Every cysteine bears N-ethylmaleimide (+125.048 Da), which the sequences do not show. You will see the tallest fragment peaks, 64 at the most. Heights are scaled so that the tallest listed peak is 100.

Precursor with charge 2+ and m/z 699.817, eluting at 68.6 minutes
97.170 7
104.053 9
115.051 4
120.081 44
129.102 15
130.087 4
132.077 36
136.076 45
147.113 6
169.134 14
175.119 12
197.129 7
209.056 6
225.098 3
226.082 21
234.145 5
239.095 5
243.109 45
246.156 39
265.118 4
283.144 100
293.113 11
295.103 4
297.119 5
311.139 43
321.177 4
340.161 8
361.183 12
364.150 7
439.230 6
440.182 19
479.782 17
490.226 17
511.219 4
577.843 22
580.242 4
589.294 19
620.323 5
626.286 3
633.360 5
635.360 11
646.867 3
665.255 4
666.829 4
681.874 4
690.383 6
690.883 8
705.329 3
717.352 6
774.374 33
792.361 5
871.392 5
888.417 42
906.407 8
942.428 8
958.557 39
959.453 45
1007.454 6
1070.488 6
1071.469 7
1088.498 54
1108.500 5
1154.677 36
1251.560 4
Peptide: FYEANGQVEDAR
Probability: 99%
Competing matches: none close
Calculated monoisotopic mass: 1397.6212 Da | Intensity explained: 64% | Bond coverage: 11 of 11 | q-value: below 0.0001 | Protein match: Pre-mRNA-splicing factor syf1 homolog (fand, A1Z9G2) | Protein positions: 403-414 | Taxon: Drosophila melanogaster | Measured neutral mass: 1397.619 Da | Residues whose order the peaks leave open: none
Ions assigned: 120.08 is immonium F | 136.08 is immonium Y | 175.12 is y1 | 243.11 is internal-ANG | 246.16 is y2 | 265.12 is internal-YE-CO | 283.14 is a2 | 293.11 is internal-YE | 311.14 is b2 | 361.18 is y3 | 364.15 is internal-YEA | 440.18 is b3 | 490.23 is y4 | 511.22 is b4 | 589.29 is y5 | 626.29 is y11++ | 665.26 is b6-NH3 | 717.35 is y6 | 774.37 is y7 | 871.39 is y8-NH3 | 888.42 is y8 | 942.43 is y9-NH3 | 959.45 is y9 | 1070.49 is y10-H2O | 1071.47 is y10-NH3 | 1088.50 is y10 | 1251.56 is y11

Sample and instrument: Sample: Drosophila melanogaster. Sample details: strain: S2R+; material: cells; genotype: control knockdown (lacZ dsRNA). Protease for the digest: trypsin. Instrument and fragmentation method: Q Exactive Plus, HCD.